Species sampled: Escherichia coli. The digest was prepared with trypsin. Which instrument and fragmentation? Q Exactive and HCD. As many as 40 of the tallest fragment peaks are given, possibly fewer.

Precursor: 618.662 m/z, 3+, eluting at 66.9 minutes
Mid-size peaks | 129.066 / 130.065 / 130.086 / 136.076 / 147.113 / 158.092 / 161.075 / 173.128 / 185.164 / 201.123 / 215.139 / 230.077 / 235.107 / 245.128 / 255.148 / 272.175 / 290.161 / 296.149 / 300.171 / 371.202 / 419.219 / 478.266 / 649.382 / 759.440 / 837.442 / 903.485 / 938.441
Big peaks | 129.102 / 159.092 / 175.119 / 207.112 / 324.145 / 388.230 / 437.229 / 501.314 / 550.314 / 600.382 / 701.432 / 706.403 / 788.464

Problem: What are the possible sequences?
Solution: {"HWLIVGMNDSTVLGGVR": 0.99}

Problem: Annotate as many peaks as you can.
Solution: 158.092 [y1-NH3] | 159.092 [imm W] | 173.128 [internal-TV-CO] | 175.119 [y1] | 201.123 [internal-TV] | 230.077 [internal-ND] | 272.175 [internal-WL-CO] | 296.149 [a2] | 300.171 [internal-WL] | 324.145 [b2] | 371.202 [y4-NH3] | 388.230 [y4] | 437.229 [b3] | 501.314 [y5] | 550.314 [b4] | 600.382 [y6] | 649.382 [b5] | 701.432 [y7] | 706.403 [b6] | 788.464 [y8] | 837.442 [b7] | 903.485 [y9]

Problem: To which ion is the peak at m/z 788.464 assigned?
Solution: The signal at m/z 788.464 corresponds to y8, namely the last 8 residues (STVLGGVR), charge 1+.